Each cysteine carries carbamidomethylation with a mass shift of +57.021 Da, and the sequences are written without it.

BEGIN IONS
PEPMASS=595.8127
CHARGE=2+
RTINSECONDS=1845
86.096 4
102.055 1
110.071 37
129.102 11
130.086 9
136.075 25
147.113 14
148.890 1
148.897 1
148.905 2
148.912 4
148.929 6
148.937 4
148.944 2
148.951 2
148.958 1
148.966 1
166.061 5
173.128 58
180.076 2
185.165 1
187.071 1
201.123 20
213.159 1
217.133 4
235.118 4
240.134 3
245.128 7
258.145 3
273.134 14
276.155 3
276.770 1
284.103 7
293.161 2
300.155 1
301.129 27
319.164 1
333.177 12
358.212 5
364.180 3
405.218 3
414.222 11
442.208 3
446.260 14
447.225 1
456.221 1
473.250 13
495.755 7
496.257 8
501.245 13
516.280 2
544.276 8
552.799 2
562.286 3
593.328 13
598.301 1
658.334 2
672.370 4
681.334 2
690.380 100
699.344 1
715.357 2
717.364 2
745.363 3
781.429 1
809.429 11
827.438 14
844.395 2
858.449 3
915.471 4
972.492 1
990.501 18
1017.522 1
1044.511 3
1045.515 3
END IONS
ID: SIYHPFLGEK - 99%
Modified residues: none
Elemental formula: C57H83N13O15
Intensity explained: 87%
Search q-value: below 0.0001
Precursor neutral mass: 1189.611 Da
Residues whose order the peaks leave open: S1-I2
Assignments: 86.096 [imm L/I] | 102.055 [imm E] | 110.071 [imm H] | 129.102 [y_1-18] | 130.086 [y_1-17] | 136.075 [imm Y] | 147.113 [y_1] | 173.128 [a_2] | 187.071 [GE internal] | 201.123 [b_2] | 217.133 [PF-28 internal] | 235.118 [HP internal] | 245.128 [PF internal] | 258.145 [y_2-18] | 273.134 [YH-28 internal] | 276.155 [y_2] | 300.155 [LGE internal] | 301.129 [YH internal] | 333.177 [y_3] | 358.212 [PFL internal] | 405.218 [y_7-18^2] | 414.222 [y_7^2] | 446.260 [y_4] | 447.225 [FLGE internal] | 473.250 [a_4] | 495.755 [y_8^2] | 496.257 [y_8^2 13C] | 501.245 [b_4] | 544.276 [PFLGE internal] | 593.328 [y_5] | 598.301 [b_5] | 672.370 [y_6-18] | 690.380 [y_6] | 745.363 [b_6] | 809.429 [y_7-18] | 827.438 [y_7] | 858.449 [b_7] | 915.471 [b_8] | 972.492 [y_8-18] | 990.501 [y_8] | 1044.511 [b_9] | 1045.515 [b_9 13C]

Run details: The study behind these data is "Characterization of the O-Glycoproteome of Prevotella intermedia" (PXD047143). The sample was prepared from Prevotella intermedia ATCC 25611 = DSM 20706. Sample conditions: strain: ATCC 25611. The digestion used trypsin. The peptides were measured on Orbitrap Fusion Lumos.